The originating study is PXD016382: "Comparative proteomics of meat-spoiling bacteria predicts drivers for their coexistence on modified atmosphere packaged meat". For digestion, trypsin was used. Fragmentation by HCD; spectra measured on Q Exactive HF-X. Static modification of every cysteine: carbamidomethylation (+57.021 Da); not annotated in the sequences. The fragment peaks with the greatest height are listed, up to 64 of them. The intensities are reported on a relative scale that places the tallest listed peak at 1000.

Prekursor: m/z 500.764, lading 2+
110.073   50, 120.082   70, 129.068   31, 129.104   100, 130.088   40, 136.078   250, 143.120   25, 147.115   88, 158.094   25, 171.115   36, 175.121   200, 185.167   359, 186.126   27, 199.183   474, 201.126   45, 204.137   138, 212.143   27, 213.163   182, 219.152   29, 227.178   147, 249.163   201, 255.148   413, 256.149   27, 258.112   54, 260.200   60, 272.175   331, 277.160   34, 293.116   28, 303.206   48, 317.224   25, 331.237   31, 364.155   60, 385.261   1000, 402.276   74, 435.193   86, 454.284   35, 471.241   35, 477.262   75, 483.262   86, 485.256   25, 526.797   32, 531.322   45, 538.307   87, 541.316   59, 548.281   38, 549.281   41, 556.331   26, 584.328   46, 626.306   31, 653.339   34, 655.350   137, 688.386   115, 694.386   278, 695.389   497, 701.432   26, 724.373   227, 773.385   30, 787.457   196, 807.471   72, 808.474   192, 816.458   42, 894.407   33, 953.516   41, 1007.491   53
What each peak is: Imm-Y 136.08 | y6 724.37 | a2 249.16 | y1 175.12 | y4 538.31 | b2 277.16 | y1-NH3 158.09
Leading candidate: YIADLSYR
ID confidence: moderate
Precursor neutral mass: 999.513 Da